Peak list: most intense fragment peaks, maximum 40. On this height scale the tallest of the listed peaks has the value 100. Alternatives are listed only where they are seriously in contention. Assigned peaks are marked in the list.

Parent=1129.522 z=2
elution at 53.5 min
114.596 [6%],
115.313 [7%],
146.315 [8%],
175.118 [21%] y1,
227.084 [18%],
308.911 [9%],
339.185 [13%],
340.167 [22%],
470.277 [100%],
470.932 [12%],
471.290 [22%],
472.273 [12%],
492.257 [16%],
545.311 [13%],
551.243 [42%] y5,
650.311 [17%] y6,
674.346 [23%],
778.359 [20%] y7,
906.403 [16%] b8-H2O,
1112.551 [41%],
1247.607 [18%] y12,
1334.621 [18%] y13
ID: MLSTAYEQSAQAAQQVSDSSR
Conf.: high, 90%
Other possibilities: nothing close
Modified residues: none
Molecular formula: C91H148N28O37S
Share of listed intensity explained: 32%
Backbone bonds with an ion: 6 of 20
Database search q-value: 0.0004
Source protein: Laminin subunit beta-3 (LAMB3, Q13751)
Protein's organism: Homo sapiens
Order not shown by the fragments: M1-Q8, A10-Q14, S17-S20

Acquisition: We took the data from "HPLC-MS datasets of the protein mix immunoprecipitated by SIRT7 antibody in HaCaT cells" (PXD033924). Taxon: Homo sapiens. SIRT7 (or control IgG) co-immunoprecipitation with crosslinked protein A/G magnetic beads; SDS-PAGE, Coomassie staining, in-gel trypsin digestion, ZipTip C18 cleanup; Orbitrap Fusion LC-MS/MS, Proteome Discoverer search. Digestion enzyme: trypsin. Tandem mass spectra were obtained on Orbitrap Fusion by means of HCD fragmentation.